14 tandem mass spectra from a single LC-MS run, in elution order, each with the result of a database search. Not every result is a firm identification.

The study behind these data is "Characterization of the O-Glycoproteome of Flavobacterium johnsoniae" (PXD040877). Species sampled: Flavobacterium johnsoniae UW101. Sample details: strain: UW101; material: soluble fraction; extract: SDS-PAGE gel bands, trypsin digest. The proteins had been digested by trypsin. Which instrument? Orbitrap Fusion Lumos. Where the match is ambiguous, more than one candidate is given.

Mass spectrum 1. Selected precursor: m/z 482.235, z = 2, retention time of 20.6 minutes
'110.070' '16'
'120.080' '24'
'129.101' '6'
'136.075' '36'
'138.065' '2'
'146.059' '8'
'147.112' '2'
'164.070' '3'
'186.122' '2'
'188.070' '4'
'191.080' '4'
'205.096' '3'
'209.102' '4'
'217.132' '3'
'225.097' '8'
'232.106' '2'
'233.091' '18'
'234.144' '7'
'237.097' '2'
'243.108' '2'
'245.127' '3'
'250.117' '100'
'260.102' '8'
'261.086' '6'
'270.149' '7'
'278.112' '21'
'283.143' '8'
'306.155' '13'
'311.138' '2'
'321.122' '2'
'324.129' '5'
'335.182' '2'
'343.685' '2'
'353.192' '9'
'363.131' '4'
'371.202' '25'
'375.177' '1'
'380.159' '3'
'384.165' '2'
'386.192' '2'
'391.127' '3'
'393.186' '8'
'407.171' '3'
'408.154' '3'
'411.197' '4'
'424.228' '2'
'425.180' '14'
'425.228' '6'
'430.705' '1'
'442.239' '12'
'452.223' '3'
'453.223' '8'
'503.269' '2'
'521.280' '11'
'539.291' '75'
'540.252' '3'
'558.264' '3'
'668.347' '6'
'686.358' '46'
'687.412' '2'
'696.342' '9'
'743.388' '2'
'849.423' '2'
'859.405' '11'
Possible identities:
1) NYFPAHSK - 99%
Modified residues: none | Intensity explained: 81% | Cleavages seen: 7 of 7 | Protein: 1-aminocyclopropane-1-carboxylate deaminase-like protein (Fjoh_1912, A5FIM1) | Protein positions: 264-271 | Residues whose order the peaks leave open: none
Explained peaks: H immonium 110.07, F immonium 120.08, y1-H2O 129.10, Y immonium 136.08, y1 147.11, internal AH 209.10, internal FP-CO 217.13, internal HS 225.10, y2 234.14, internal FP 245.13, a2 250.12, b2-H2O 260.10, b2-NH3 261.09, y5^2 270.15, b2 278.11, internal YF-CO 283.14, internal PAH 306.16, internal YF 311.14, y6^2 343.69, y3-H2O 353.19, y3 371.20, internal PAHS 393.19, b3-H2O 407.17, b3-NH3 408.15, y4-H2O 424.23, b3 425.18, y4 442.24, internal FPAH 453.22, y5-H2O 521.28, y5 539.29, y6-H2O 668.35, y6 686.36, y7 849.42

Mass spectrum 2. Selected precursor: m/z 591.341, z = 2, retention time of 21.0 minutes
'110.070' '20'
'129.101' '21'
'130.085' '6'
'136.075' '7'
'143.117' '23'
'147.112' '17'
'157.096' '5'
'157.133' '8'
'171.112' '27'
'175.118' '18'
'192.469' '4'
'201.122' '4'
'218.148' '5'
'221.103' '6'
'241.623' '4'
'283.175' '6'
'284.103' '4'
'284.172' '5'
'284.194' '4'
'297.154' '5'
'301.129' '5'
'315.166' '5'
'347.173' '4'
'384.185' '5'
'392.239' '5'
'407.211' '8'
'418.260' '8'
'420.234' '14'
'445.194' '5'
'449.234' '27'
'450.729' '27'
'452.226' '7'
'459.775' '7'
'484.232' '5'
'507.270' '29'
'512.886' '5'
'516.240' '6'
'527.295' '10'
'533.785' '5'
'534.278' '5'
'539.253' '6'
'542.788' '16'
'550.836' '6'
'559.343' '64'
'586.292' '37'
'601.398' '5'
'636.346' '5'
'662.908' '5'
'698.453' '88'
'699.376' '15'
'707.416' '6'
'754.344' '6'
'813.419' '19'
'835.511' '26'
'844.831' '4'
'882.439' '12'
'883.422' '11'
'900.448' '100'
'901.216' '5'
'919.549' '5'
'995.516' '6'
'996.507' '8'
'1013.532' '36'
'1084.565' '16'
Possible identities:
1) KAM[Oxidation]HPVTILR - 99%
Modified residues: oxidation on M3 | Intensity explained: 30% | Cleavages seen: 5 of 9 | Protein: D-lactate dehydrogenase (Cytochrome) (Fjoh_4811, A5FAF2) | Protein positions: 958-967 | Residues whose order the peaks leave open: A2-M3, V6-L9
Explained peaks: H immonium 110.07, y1 175.12, b3-CH4SO 283.18, b3 347.17, y7^2 418.26, b4-CH4SO 420.23, b4 484.23, y9^2 527.30, prec-CH4SO^2 559.34, y5 601.40, y6 698.45, y7 835.51
Another precursor seems to contribute: VAISNLHSNTK, charge 2, m/z 592.32; its peaks: y1 147.11, b2 171.11, b3 284.19, y4 449.23, y5 586.29, y6 699.38, y7 813.42, y8 900.45, y9 1013.53, y10 1084.57

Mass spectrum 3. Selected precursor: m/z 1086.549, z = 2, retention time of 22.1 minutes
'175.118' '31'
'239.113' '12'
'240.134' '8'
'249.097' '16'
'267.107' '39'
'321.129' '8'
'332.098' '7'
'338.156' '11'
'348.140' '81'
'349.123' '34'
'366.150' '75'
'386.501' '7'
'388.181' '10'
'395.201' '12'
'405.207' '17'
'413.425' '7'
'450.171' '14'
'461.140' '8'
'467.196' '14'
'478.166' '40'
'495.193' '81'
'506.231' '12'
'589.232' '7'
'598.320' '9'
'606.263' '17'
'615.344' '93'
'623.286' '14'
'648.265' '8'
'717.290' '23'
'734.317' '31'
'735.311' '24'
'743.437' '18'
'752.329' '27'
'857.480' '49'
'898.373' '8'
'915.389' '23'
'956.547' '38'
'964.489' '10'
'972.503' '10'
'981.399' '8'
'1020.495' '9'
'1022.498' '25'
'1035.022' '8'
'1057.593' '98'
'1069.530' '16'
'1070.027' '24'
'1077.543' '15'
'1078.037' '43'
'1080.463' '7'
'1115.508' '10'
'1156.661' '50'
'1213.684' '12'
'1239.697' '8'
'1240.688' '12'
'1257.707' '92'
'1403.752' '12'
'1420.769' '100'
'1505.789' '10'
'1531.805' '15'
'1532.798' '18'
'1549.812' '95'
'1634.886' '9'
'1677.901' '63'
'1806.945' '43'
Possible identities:
1) NNHEKEYTVTVNKPITER - 99%
Modified residues: none | Intensity explained: 84% | Cleavages seen: 14 of 17 | Protein: Pseudouridine synthase (Fjoh_0236, A5FNF2) | Protein positions: 129-146 | Residues whose order the peaks leave open: P14-I15, T16-E17
Explained peaks: y1 175.12, internal HE-CO 239.11, internal HE-H2O 249.10, internal HE 267.11, a3 338.16, b3-H2O 348.14, b3-NH3 349.12, b3 366.15, y3-NH3 388.18, internal HEK 395.20, y3 405.21, a4 467.20, b4-NH3 478.17, b4 495.19, y5-NH3 598.32, b5-NH3 606.26, y5 615.34, b5 623.29, b6-H2O 734.32, y6 743.44, b6 752.33, y7 857.48, b7 915.39, y8 956.55, y16^2 972.50, y9 1057.59, prec-H2O^2 1077.54, prec-NH3^2 1078.04, b9 1115.51, y10 1156.66, y11-H2O 1239.70, y11-NH3 1240.69, y11 1257.71, y12-NH3 1403.75, y12 1420.77, y13-H2O 1531.81, y13-NH3 1532.80, y13 1549.81, y14 1677.90, y15 1806.95

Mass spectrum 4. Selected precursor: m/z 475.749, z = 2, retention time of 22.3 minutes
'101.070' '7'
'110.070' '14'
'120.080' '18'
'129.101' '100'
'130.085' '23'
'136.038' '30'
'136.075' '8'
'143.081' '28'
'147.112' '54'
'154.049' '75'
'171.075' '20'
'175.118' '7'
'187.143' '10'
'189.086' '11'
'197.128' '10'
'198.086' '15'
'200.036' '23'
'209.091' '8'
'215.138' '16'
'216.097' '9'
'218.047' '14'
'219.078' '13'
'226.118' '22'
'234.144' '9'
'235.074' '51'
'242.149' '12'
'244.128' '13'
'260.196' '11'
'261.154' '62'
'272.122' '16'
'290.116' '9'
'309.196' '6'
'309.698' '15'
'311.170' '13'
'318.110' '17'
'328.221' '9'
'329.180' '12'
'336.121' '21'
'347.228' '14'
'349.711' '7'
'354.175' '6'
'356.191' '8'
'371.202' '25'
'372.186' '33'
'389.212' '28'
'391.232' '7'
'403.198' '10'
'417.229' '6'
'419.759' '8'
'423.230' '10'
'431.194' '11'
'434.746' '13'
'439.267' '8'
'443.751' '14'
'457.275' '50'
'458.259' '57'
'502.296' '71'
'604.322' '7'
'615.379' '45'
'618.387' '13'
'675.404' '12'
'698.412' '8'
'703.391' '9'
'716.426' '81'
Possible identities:
1) SM[Oxidation]TLLQNK - 99%
Modified residues: oxidation on M2 | Intensity explained: 53% | Cleavages seen: 6 of 7 | Protein: Candidate beta-xylosidase Glycoside hydrolase family 3 (Fjoh_3874, A5FD30) | Protein positions: 374-381 | Residues whose order the peaks leave open: S1-M2
Explained peaks: Q immonium 101.07, y1-H2O 129.10, y1-NH3 130.09, y1 147.11, b2-CH4SO 171.08, b2 235.07, y2-NH3 244.13, y2 261.15, b3-CH4SO 272.12, b3-H2O 318.11, internal TLL 328.22, b3 336.12, y6-H2O^2 349.71, internal LQN 356.19, y3-H2O 371.20, y3-NH3 372.19, y3 389.21, y7-H2O^2 423.23, b4-H2O 431.19, prec-CH4SO^2 443.75, y4 502.30, y5 615.38, y6-H2O 698.41, y6 716.43

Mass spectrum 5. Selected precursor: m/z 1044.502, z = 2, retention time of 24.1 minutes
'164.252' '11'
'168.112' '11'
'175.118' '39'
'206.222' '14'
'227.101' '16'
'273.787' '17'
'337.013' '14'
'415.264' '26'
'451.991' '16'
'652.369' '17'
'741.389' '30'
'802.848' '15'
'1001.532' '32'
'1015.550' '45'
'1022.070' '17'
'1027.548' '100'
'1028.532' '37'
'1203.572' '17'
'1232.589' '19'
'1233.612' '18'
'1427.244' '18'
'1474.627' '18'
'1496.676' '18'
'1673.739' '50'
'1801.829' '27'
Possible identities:
1) KGTKPEEDVSEEEVNEIR - 60%
Explained peaks: b2-H2O 168.11, y1 175.12, b4 415.26, y6-H2O 741.39, y10 1203.57, y14 1673.74, y15 1801.83

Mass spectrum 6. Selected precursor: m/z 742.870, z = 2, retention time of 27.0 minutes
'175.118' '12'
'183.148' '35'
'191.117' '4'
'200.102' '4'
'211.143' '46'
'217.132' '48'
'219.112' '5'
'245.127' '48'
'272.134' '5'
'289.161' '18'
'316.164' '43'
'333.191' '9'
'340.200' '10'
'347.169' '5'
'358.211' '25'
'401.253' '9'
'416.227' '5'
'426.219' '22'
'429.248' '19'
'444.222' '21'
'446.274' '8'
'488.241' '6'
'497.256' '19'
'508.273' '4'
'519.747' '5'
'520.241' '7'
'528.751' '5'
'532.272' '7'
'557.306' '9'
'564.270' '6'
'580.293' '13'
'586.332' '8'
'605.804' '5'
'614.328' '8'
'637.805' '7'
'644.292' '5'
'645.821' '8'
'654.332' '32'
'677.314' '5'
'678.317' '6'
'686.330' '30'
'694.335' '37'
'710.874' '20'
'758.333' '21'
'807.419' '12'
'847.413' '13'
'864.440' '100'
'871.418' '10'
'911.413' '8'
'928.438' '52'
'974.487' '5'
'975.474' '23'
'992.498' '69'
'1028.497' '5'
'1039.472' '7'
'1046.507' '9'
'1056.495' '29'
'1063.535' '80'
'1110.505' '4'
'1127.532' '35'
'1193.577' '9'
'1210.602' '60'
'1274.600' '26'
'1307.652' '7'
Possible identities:
1) LPFAQGLNM[Oxidation]AHNR - 99%
Modified residues: oxidation on M9 | Intensity explained: 81% | Cleavages seen: 12 of 12 | Protein: Activator of Hsp90 ATPase 1 family protein (Fjoh_2828, A5FG21) | Protein positions: 134-146 | Residues whose order the peaks leave open: none
Explained peaks: y1 175.12, a2 183.15, b2 211.14, y2-NH3 272.13, y2 289.16, internal PFA 316.16, b3-H2O 340.20, internal FAQ 347.17, b3 358.21, a4 401.25, y3 426.22, b4 429.25, internal PFAQ 444.22, y4 497.26, y9-NH3^2 520.24, y9^2 528.75, y10-CH4SO^2 532.27, b5 557.31, y10^2 564.27, y5-CH4SO 580.29, a6 586.33, y11-CH4SO^2 605.80, b6 614.33, y11^2 637.81, y5 644.29, y12-CH4SO^2 654.33, y12^2 686.33, y6-CH4SO 694.34, prec-CH4SO^2 710.87, y6 758.33, y7-CH4SO 807.42, y8-CH4SO 864.44, y7 871.42, y8-NH3 911.41, y8 928.44, y9-CH4SO 992.50, y9-NH3 1039.47, y9 1056.50, y10-CH4SO 1063.54, y10-NH3 1110.51, y10 1127.53, y11-CH4SO 1210.60, y11 1274.60, y12-CH4SO 1307.65

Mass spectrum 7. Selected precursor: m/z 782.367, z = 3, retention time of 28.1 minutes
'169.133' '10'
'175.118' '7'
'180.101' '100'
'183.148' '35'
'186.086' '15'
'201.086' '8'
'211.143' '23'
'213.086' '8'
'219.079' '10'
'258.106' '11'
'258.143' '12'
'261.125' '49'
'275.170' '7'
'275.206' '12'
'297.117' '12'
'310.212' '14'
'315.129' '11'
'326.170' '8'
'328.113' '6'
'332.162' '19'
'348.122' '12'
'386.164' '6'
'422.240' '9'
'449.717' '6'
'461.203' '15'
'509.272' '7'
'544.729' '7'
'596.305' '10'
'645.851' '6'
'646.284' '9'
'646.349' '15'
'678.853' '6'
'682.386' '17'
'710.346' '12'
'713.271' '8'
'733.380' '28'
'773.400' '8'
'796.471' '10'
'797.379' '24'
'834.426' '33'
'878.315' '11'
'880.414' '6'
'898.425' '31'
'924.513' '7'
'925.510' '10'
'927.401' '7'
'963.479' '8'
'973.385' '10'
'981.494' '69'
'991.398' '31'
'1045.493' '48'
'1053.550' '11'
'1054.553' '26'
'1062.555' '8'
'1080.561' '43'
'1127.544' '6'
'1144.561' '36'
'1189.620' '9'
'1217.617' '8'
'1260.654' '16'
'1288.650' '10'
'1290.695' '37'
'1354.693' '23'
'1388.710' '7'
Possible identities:
1) IM[Oxidation]AEGQETDPIVFTSNSSM[Oxidation]KK - 99%
Modified residues: oxidation on M2 and oxidation on M19 | Intensity explained: 61% | Cleavages seen: 14 of 20 | Protein: T9SS C-terminal target domain-containing protein (Fjoh_3194, A5FF07) | Protein positions: 108-128 | Residues whose order the peaks leave open: I1-M2, G5-Q6, E7-D9, P10-I11
Explained peaks: internal AEG 258.11, b2 261.13, y2 275.21, internal EGQ-H2O 297.12, internal PIV 310.21, internal EGQ 315.13, internal DPI 326.17, b3 332.16, internal M[Oxidation]AE 348.12, internal AEGQ 386.16, y3 422.24, y8^2 449.72, b4 461.20, y4 509.27, y5 596.31, b6 646.28, y6-CH4SO 646.35, y6 710.35, y7-CH4SO 733.38, y7 797.38, y8-CH4SO 834.43, y8-H2O 880.41, y8 898.43, b9-CH4SO 927.40, b9-H2O 973.39, y9-CH4SO 981.49, b9 991.40, y9 1045.49, y10-CH4SO 1080.56, y10-NH3 1127.54, y10 1144.56, y12-CH4SO 1290.70, y12 1354.69

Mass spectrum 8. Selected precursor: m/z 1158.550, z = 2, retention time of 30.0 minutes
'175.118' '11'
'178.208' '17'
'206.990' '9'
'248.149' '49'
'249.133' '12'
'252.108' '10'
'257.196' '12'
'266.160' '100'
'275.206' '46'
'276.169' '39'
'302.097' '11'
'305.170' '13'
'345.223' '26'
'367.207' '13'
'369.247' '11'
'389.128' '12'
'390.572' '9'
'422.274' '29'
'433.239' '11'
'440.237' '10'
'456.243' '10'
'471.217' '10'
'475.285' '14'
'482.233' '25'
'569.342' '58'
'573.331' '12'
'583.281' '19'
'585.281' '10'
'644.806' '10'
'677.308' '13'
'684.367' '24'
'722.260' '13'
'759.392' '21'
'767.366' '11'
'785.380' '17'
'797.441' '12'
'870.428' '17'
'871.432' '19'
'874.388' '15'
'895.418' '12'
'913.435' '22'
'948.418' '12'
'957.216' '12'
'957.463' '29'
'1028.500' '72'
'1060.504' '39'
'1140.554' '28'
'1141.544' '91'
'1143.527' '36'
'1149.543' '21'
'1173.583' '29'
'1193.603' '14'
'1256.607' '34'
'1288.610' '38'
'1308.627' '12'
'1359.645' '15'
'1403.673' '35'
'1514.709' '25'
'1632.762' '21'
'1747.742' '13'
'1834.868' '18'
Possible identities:
1) HKTDTTTQFIDASGEDFFKK - 99%
Modified residues: none | Intensity explained: 67% | Cleavages seen: 15 of 19 | Protein: site-specific DNA-methyltransferase (adenine-specific) (Fjoh_4393, A5FBM8) | Protein positions: 405-424 | Residues whose order the peaks leave open: H1-K2, G14-E15
Explained peaks: b2-H2O 248.15, b2-NH3 249.13, y2-H2O 257.20, b2 266.16, y2 275.21, internal FK 276.17, internal GED 302.10, b3 367.21, internal SGED 389.13, y3 422.27, b4 482.23, y4 569.34, b5 583.28, b11^2 644.81, y5 684.37, b7-H2O 767.37, b7 785.38, y7 870.43, b16^2 874.39, b8-H2O 895.42, b8 913.44, y8 957.46, y9 1028.50, b9 1060.50, y10 1143.53, prec-H2O^2 1149.54, b10 1173.58, y11 1256.61, b11 1288.61, b12 1359.65, y12 1403.67, y13-NH3 1514.71, y16 1834.87

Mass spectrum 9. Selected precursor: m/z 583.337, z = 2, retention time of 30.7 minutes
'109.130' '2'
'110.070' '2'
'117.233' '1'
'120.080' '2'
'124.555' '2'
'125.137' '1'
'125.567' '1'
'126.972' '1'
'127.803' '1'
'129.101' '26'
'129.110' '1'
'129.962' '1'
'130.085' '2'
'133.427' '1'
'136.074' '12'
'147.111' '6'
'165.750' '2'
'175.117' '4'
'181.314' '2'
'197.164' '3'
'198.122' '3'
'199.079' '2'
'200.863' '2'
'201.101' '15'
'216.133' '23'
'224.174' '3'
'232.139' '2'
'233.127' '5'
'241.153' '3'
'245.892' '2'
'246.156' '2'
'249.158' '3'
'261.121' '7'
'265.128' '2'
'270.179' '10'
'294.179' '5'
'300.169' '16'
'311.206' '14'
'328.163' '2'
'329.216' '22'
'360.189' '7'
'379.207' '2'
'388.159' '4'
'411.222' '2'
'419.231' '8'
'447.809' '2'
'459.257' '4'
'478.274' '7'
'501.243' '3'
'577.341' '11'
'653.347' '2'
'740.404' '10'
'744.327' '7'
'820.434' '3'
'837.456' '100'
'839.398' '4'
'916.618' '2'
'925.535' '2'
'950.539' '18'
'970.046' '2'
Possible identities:
1) SKLPYVVFGR - 99%
Modified residues: none | Intensity explained: 63% | Cleavages seen: 8 of 9 | Protein: Candidate pectin or pectate lyase Polysaccharide lyase family 1 (Fjoh_4093, A5FCG8) | Protein positions: 348-357 | Residues whose order the peaks leave open: S1-K2
Explained peaks: F immonium 120.08, Y immonium 136.07, y1 175.12, b2-H2O 198.12, b2 216.13, y2 232.14, internal PY-CO 233.13, internal PY 261.12, b3-H2O 311.21, b3 329.22, internal PYV 360.19, y3 379.21, y7^2 419.23, b8-NH3^2 459.26, y4 478.27, y5 577.34, y6 740.40, y7-NH3 820.43, y7 837.46, y8 950.54

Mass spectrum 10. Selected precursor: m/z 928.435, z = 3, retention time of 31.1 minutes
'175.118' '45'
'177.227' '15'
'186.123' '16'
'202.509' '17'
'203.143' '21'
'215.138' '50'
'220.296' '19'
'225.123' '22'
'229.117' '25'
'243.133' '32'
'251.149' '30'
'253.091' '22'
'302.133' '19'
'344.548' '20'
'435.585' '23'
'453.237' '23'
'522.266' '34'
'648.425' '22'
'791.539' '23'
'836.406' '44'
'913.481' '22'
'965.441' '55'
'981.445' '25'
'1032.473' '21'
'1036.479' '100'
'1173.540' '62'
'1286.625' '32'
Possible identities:
1) ELLDIHDKQEM[Oxidation]EIHAEQWSPYR - 90%
Modified residues: oxidation on M11 | Intensity explained: 69% | Cleavages seen: 8 of 21 | Protein: DNA-3-methyladenine glycosylase II (Fjoh_1477, A5FJW4) | Protein positions: 157-178 | Residues whose order the peaks leave open: E1-L2, L3-D7, K8-E12, E16-W18, S19-Y21
Explained peaks: y1 175.12, a2 215.14, b2-H2O 225.12, internal LD 229.12, b2 243.13, internal IH 251.15, internal HD 253.09, b4-H2O 453.24, y4 522.27, b7 836.41, y7 965.44, y8 1036.48, y9 1173.54, y10 1286.63

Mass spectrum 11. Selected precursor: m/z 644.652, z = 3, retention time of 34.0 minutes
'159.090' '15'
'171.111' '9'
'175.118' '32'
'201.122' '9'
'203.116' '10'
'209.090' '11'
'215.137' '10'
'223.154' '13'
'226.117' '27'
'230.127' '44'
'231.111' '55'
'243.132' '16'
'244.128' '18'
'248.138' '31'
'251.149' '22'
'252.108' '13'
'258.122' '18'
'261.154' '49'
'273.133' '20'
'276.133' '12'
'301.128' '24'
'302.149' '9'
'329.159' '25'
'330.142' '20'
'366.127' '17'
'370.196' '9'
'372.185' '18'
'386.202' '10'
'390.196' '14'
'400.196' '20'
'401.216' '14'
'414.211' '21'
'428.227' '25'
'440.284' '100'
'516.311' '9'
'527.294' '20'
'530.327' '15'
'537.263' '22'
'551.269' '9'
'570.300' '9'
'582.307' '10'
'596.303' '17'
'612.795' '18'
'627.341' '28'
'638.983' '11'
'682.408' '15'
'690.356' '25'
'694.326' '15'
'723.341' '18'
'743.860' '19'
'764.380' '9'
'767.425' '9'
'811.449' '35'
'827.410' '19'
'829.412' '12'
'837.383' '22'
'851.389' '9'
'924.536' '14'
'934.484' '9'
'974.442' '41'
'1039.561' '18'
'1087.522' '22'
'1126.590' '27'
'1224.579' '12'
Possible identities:
1) QFAVVYHLHNWFENK - 99%
Modified residues: none | Intensity explained: 52% | Cleavages seen: 11 of 14 | Protein: NADH-quinone oxidoreductase subunit C (nuoC, A5FKI8) | Protein positions: 73-87 | Residues whose order the peaks leave open: Q1-F2, A3-V4, N14-K15
Explained peaks: W immonium 159.09, internal AV 171.11, internal HL-CO 223.15, y2-NH3 244.13, a2 248.14, internal HL 251.15, internal HN 252.11, b2-H2O 258.12, y2 261.15, internal YH-CO 273.13, b2 276.13, internal YH 301.13, b3-H2O 329.16, b3-NH3 330.14, y3-H2O 372.19, y3 390.20, internal VYH 400.20, b7-H2O^2 414.21, b4-H2O 428.23, b5-H2O 527.29, y4 537.26, internal YHLH 551.27, b10-H2O^2 596.30, y9^2 612.80, b6-H2O 690.36, y10^2 694.33, y5 723.34, y11^2 743.86, b7-H2O 827.41, y6 837.38, y7 974.44, y8 1087.52, y9 1224.58

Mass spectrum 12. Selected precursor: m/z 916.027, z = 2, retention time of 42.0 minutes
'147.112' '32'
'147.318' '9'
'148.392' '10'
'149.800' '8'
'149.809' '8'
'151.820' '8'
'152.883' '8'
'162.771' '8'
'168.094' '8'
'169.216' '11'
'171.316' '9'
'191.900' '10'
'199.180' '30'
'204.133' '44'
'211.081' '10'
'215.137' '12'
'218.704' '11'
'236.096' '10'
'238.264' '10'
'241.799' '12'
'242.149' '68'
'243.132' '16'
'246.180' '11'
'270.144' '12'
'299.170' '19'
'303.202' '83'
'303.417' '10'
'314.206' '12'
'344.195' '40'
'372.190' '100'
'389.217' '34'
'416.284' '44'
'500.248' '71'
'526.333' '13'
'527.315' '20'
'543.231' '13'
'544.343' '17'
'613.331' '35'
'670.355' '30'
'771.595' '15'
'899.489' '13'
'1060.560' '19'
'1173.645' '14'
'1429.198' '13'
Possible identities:
1) LLSDFNKLELIELVGK - 90%
Modified residues: none | Intensity explained: 30% | Cleavages seen: 7 of 15 | Protein: Transcriptional regulator, Crp/Fnr family (Fjoh_2535, A5FGV8) | Protein positions: 196-211 | Residues whose order the peaks leave open: L1-S3, D4-E9, I11-E12
Explained peaks: y1 147.11, a2 199.18, y2 204.13, y3 303.20, b3 314.21, y4 416.28, y5-H2O 527.32, b9 1060.56, b10 1173.65

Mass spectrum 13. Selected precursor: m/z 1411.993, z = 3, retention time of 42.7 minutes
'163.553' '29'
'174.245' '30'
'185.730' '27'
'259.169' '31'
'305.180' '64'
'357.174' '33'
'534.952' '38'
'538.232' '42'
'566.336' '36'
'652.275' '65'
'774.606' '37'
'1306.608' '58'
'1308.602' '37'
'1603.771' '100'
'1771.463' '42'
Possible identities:
1) M[Oxidation]KDFNPADKIQDLQYFGEFGGVNPSISDSSTYTFLSAK - 60%
Explained peaks: y3 305.18, internal IQD 357.17, b4 538.23, b5 652.28, y12 1306.61, y15 1603.77

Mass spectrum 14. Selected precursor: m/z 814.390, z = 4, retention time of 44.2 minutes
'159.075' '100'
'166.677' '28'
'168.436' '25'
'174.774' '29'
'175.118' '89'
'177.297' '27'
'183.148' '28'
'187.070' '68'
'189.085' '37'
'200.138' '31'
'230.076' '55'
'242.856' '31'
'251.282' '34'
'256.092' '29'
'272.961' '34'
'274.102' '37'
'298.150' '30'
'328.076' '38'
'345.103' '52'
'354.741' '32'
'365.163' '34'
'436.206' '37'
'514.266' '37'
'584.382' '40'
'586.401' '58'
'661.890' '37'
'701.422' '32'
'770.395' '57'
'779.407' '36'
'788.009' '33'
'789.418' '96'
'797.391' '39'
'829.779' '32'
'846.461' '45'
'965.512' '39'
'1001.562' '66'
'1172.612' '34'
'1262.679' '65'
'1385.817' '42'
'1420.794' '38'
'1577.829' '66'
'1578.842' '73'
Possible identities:
1) DASEGFGEQFMEHVIPAFFNGDKDGILKR - 90%
Modified residues: none | Intensity explained: 43% | Cleavages seen: 8 of 28 | Protein: Saccharopine dehydrogenase [NAD(+), L-lysine-forming] (Fjoh_4787, A5FAH7) | Protein positions: 349-377 | Residues whose order the peaks leave open: D1-A2, E4-I15, P16-F18, F19-N20, G21-K23, G25-K28
Explained peaks: a2 159.08, y1 175.12, b2 187.07, y3-NH3^2 200.14, b3-H2O 256.09, b3 274.10, y5 586.40, y6 701.42, y14^2 789.42, y9 1001.56, y11 1262.68, y14 1577.83, y14 isotope 1578.84